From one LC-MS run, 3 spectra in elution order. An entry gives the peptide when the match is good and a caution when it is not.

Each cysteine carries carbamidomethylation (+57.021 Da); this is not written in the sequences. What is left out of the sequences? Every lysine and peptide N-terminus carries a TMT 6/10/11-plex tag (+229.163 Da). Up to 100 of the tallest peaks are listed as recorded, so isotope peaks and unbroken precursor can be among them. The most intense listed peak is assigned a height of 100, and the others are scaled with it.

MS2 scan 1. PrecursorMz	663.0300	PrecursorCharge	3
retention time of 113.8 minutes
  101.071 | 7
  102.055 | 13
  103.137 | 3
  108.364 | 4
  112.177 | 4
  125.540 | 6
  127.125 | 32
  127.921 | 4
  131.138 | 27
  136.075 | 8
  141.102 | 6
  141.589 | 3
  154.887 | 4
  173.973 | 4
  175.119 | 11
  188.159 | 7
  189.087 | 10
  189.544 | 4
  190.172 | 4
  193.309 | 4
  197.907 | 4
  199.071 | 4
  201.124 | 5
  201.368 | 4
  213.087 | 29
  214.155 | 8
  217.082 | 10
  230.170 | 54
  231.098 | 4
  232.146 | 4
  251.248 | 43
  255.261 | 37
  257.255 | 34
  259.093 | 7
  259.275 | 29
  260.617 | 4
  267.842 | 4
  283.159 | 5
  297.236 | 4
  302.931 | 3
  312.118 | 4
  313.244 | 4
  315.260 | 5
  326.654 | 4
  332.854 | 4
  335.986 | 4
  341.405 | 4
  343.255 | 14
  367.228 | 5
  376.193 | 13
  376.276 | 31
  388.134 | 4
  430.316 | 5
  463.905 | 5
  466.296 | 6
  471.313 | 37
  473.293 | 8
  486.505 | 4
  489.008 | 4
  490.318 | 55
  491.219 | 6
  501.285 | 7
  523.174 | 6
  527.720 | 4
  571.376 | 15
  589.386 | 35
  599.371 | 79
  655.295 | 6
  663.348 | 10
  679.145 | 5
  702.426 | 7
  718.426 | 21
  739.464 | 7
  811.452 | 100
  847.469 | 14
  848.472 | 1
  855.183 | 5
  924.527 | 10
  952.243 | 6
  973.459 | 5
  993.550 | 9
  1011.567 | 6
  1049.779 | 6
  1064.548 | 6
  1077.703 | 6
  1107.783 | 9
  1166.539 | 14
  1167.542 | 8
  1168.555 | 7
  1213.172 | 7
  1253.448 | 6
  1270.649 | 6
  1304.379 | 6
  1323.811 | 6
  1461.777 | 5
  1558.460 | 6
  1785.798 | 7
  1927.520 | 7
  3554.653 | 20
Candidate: LQQPDISEEEVNK (prob. 99%)
What each peak is: 101.071 (immonium Q); 102.055 (immonium E); 127.125 (reporter ion); 131.138 (reporter ion); 189.087 (int SE-CO); 199.071 (int SE-H2O); 201.124 (int IS); 213.087 (int PD); 217.082 (int SE); 230.170 (tag ion); 231.098 (int EE-CO); 259.093 (int EE); 315.260 (a1); 343.255 (b1); 376.276 (y1); 388.134 (int EEE); 471.313 (b2); 473.293 (y2-NH3); 490.318 (y2); 571.376 (a3); 589.386 (y3); 599.371 (b3); 718.426 (y4); 811.452 (b5); 847.469 (y5); 848.472 (y5 13C); 924.527 (b6); 993.550 (b7-H2O); 1011.567 (b7)

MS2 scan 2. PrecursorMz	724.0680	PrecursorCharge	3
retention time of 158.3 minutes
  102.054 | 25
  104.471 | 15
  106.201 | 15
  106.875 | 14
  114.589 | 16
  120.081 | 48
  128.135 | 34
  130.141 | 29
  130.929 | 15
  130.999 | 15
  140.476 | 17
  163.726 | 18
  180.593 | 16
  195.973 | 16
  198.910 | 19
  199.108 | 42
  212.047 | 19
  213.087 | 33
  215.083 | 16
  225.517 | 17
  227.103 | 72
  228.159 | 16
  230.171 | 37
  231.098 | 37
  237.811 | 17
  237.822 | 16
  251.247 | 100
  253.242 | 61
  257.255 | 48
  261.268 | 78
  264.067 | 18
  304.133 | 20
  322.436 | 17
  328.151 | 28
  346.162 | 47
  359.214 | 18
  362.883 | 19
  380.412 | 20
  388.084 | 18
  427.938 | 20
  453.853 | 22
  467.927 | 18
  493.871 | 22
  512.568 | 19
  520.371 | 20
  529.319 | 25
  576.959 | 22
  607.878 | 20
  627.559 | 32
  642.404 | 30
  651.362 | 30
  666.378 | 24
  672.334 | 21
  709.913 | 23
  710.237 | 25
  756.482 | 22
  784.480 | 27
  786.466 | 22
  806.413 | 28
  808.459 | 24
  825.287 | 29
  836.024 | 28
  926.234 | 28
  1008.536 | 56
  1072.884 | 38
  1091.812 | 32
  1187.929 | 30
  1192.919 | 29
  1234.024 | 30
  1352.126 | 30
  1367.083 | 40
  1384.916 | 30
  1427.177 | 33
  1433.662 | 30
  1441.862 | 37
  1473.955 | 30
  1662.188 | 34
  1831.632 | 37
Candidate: ELGLLKEEDEPLPET (prob. 70%)
What each peak is: 102.054 (y1-H2O); 128.135 (reporter ion); 130.141 (reporter ion); 230.171 (tag ion); 231.098 (y2-H2O); 328.151 (y3-H2O); 346.162 (y3); 359.214 (b1); 529.319 (b3); 642.404 (b4)

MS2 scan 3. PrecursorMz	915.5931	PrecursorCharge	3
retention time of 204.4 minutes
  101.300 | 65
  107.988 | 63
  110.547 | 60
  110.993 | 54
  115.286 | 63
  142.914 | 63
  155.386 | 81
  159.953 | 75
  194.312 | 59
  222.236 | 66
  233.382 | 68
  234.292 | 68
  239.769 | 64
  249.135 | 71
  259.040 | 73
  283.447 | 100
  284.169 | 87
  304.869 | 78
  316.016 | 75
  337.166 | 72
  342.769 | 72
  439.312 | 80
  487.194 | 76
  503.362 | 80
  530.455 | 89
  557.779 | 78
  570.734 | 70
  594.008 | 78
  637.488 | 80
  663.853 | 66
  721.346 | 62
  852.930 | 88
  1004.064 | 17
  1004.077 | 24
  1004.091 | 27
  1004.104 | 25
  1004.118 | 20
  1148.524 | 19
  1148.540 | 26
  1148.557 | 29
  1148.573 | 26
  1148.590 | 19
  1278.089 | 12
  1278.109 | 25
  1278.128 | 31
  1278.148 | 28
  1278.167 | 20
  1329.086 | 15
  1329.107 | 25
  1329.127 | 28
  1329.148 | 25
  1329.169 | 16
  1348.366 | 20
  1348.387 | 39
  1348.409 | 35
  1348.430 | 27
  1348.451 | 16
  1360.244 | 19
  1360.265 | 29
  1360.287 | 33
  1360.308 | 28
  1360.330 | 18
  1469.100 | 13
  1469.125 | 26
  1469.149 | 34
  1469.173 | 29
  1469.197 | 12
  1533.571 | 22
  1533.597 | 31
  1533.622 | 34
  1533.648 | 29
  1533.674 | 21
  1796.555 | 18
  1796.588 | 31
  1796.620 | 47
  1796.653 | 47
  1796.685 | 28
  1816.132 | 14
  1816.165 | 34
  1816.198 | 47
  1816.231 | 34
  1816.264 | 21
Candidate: no reliable match

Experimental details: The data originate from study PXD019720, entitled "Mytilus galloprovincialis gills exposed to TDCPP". The sample was obtained from Mytilus galloprovincialis. Gill proteins extracted in urea/thiourea/CHAPS, pooled (4 gills), acetone-precipitated, reduced, alkylated, trypsin-digested, TMT6plex-labelled, high-pH reversed-phase fractionated (8 fractions); nanoLC-MS/MS on an LTQ Orbitrap Elite. Conditions of this sample: run type: fraction series; material: gills; mixed conditions: control, solvent control (acetone) and TDCPP 10 µg/L at 7 and 28 days; extract: high pH reversed-phase peptide fraction; fraction: fraction 2. Digestion: trypsin. MS/MS acquired on LTQ Orbitrap Elite.